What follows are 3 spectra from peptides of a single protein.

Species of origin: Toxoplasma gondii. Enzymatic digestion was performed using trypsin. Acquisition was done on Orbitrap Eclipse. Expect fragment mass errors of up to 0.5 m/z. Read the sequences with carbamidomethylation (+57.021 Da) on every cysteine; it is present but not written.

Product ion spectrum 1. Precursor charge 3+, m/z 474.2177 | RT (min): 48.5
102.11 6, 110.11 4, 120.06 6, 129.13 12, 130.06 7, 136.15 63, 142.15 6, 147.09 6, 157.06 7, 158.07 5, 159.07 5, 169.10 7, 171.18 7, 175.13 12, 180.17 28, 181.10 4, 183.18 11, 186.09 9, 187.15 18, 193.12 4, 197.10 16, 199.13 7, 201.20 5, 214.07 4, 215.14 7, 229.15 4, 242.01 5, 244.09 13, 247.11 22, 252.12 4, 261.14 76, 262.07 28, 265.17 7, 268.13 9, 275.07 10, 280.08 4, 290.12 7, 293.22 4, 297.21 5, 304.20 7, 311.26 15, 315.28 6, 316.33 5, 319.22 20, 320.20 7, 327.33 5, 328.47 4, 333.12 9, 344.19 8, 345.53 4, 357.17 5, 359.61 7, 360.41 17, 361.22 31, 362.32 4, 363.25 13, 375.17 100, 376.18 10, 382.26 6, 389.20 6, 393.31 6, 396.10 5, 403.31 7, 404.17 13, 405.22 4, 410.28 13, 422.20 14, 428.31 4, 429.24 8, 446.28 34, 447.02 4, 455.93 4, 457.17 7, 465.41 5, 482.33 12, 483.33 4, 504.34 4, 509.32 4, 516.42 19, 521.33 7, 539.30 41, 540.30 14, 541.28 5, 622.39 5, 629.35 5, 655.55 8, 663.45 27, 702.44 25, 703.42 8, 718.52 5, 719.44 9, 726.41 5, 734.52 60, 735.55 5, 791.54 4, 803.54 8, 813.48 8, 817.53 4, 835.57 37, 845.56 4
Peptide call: EYEVPTYGYGSR
Certainty: very strong, 99%
Ion assignments:
y1 175.13
y3 319.22
y4 482.33
y5 539.30
y6 702.44
y7 803.54
b2 293.22
b3 422.20
b4^2 261.14
b6 719.44
b6^2 360.41
b2-18 275.07
b3-18 404.17
a1 102.11
a2 265.17
imm(Y) 136.15
b3-18 M+1 405.22
y4 M+1 483.33
y5 M+1 540.30
y6 M+1 703.42

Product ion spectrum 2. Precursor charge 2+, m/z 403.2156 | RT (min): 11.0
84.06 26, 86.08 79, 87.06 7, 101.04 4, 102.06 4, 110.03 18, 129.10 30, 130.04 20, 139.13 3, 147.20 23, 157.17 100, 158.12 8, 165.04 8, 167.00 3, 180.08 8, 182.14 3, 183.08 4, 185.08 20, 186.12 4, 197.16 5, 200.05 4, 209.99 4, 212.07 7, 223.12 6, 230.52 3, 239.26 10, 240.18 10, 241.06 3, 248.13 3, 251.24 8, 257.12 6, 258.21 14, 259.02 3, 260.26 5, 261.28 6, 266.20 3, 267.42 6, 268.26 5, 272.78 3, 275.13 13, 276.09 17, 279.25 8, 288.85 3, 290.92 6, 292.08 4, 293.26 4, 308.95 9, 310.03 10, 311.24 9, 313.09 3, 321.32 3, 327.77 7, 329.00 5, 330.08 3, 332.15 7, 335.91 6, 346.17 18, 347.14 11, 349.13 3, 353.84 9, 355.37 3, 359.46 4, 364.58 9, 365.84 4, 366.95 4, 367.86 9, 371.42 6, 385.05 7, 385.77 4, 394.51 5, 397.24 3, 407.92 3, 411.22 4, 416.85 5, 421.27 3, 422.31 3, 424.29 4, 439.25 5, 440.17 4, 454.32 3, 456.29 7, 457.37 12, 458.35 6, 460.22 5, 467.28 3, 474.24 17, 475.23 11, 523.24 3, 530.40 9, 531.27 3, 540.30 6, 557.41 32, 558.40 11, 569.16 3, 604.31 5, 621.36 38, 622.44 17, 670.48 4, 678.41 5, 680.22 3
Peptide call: ALM(ox)QAQK
Certainty: very strong, 99%
Ion assignments:
y1 147.20
y2 275.13
y3 346.17
y4 474.24
y5 621.36
y6^2 367.86
b2 185.08
b3 332.15
b4 460.22
y1-18 129.10
y2-18 257.12
y2-17 258.21
a2 157.17
imm(L/I) 86.08
y5 M+1 622.44

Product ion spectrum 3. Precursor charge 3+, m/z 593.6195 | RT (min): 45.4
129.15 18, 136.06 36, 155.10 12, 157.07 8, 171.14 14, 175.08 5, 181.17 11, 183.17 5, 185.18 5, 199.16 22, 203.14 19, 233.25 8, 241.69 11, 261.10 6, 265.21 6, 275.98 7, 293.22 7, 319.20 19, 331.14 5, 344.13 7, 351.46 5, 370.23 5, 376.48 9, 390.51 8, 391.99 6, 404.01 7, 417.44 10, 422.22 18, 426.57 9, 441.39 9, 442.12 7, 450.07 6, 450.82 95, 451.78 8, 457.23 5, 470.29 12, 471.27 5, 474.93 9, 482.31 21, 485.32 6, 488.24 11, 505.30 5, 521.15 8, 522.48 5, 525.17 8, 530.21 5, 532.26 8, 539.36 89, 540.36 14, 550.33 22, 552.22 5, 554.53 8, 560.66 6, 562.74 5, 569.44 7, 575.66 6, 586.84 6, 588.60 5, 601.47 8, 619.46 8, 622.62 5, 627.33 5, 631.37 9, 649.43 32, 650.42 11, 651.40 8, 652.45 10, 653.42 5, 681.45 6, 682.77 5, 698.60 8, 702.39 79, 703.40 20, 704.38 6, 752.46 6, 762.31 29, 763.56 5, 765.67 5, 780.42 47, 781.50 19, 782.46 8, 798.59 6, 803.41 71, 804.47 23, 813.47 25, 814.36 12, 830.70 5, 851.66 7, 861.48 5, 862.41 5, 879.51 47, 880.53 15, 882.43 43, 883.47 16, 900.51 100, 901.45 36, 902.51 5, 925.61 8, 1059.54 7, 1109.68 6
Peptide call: VMKEYEVPTYGYGSR
Certainty: very strong, 99%
Ion assignments:
y3 319.20
y4 482.31
y4^2 241.69
y5 539.36
y6 702.39
y7 803.41
y8 900.51
y8^2 450.82
b4 488.24
b6 780.42
b7 879.51
b11^2 649.43
b4-18 470.29
b7-18 861.48
a2 203.14
a6 752.46
imm(Y) 136.06
y5 M+1 540.36
y6 M+1 703.40
b6 M+1 781.50
y7 M+1 804.47
b7 M+1 880.53
y8 M+1 901.45

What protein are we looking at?
PDI family protein (TGME49_232410, A0A125YMM3).

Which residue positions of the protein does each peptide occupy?
ALMQAQK (22-28), VMKEYEVPTYGYGSR (150-164), EYEVPTYGYGSR (153-164).

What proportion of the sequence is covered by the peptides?
The covered part amounts to 22 of 220 residues (10%).